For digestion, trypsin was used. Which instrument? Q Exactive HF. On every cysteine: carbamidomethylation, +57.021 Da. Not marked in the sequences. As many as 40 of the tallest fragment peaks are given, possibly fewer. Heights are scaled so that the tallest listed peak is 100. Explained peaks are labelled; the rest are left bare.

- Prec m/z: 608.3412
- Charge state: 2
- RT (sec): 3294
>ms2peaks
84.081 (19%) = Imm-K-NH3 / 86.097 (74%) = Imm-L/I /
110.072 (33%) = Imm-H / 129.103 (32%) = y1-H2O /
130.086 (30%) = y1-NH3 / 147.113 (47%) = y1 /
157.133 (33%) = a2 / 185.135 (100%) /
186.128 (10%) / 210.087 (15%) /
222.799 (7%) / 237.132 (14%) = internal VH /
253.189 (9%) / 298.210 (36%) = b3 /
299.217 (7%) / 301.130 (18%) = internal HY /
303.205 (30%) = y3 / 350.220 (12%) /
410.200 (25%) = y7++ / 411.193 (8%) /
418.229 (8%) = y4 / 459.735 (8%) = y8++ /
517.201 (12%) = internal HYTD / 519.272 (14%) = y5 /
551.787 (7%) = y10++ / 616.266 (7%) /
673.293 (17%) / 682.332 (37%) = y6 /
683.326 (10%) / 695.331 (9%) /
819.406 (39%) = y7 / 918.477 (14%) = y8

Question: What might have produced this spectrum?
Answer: IALVHYTDGVK - 99%

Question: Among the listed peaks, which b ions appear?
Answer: b3.

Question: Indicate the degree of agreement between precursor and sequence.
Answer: Since the calculated m/z is 608.3402, the error works out to +1.6 ppm.

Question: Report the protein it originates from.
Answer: Large ribosomal subunit protein uL2 (rplB, Q97SV2), residues 91 to 101.